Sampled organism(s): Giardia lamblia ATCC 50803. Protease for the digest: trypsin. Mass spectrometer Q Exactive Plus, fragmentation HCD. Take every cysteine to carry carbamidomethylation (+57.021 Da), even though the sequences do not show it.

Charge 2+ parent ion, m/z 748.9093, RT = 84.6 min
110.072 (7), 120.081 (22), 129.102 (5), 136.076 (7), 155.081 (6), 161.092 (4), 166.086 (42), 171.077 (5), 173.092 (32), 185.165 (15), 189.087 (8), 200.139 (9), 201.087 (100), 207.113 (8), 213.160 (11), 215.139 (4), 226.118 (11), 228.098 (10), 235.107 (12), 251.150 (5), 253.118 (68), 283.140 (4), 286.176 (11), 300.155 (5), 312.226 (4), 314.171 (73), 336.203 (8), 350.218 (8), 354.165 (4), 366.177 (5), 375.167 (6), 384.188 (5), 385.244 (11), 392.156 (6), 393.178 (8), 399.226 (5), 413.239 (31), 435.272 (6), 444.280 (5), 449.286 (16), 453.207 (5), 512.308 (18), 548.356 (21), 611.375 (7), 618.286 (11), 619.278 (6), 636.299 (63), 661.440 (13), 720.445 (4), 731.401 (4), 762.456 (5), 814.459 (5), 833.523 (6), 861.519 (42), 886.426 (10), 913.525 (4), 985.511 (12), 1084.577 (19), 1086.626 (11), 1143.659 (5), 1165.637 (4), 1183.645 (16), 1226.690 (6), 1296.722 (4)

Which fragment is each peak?
b2 201.087
b3 314.171
y2 253.118
y6 636.299
b8 861.519
y1 166.086
a2 173.092
b4 413.239
Imm-F 120.081
y10 1084.577
b5 512.308
y11 1183.645
internal-VVHL 449.286
internal-IV-CO 185.165
y9 985.511
y2-H2O 235.107
internal-IV 213.160
b10 1086.626
a3 286.176
internal-PQ 226.118
a4 385.244
y6-H2O 618.286
internal-TS 189.087
internal-VVH 336.203
y4-H2O 393.178
internal-VHL 350.218
b6 611.375
Imm-H 110.072
b12-H2O 1226.690
internal-VVVH 435.272
a8 833.523
internal-TS-H2O 171.077
b11 1143.659
internal-PQGT 384.188
internal-HL 251.150
internal-PQG 283.140
internal-TS-CO 161.092
y12 1296.722
internal-IVV 312.226
y3 354.165
y11-H2O 1165.637

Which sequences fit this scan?
AEIVVVHLPQGTSF
Estimated confidence: almost certain
Competing matches: none found

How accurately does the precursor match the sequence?
m/z (calc) = 748.9090; error = +0.4 ppm.